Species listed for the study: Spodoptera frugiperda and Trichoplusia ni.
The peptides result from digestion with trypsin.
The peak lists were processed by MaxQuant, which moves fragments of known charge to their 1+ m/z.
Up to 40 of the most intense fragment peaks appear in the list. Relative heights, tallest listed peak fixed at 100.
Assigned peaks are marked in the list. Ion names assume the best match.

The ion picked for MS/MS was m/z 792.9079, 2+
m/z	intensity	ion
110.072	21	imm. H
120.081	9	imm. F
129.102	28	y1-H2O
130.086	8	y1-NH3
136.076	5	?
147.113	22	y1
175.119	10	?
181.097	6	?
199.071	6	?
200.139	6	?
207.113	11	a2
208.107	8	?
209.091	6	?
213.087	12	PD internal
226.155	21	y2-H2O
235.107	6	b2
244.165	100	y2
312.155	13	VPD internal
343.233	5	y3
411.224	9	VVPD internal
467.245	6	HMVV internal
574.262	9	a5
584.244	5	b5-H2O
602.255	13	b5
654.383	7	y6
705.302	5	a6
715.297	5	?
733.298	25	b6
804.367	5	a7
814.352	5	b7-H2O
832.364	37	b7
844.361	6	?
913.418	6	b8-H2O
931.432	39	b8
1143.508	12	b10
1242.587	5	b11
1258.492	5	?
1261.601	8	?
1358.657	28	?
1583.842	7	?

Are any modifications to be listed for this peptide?
No, there is none to report.

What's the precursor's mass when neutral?
Computed: 1583.801 Da. Method: (m/z − 1.00728) × 2.

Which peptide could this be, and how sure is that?
SFETHMVVPDVVPK - 0.99

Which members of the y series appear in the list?
y1, y2, y3 and y6.